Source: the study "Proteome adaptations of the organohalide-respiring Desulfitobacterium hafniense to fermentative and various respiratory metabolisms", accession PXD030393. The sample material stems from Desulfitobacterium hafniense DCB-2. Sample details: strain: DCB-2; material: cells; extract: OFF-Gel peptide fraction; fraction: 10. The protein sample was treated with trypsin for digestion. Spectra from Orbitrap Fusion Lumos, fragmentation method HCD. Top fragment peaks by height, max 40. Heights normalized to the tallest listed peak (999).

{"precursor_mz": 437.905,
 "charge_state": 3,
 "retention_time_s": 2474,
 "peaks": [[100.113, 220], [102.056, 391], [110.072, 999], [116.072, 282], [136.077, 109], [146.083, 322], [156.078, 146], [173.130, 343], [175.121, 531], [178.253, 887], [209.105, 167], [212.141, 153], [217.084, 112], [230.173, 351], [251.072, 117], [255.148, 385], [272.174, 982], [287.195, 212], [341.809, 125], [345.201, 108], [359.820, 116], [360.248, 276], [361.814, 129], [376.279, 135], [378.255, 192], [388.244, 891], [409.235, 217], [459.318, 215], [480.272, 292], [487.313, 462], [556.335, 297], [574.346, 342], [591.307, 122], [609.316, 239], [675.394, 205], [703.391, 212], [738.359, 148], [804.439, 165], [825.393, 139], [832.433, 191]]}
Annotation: 175.121 y1 +R, 272.174 y2 +P, 409.235 y3 +H, 480.272 y4 +A, 609.316 y5 +Q[Deamidated], 738.359 y6 +E, 825.393 y7 +S, 287.195 b1 +[TMT6plex]-G, 388.244 b2 +T, 487.313 b3 +V, 574.346 b4 +S, 703.391 b5 +E, 832.433 b6 +Q[Deamidated], 255.148 y2-17, 556.335 b4-18, 360.248 a2, 459.318 a3, 675.394 a5, 804.439 a6, 209.105 internal AH, 217.084 internal SE, 102.056 E immonium, 110.072 H immonium, 230.173 cleaved tag
Potential peptides: {"[TMT6plex]-GTVSEQ[Deamidated]AHPR": "confident"}
Modifications: a TMT 6/10/11-plex tag on the N-terminus and deamidation on Q6
Matched intensity: 71%
Backbone bonds with an ion: 9 of 9
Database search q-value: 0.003
Species: Desulfitobacterium hafniense
Order not fixed by the main ion series: none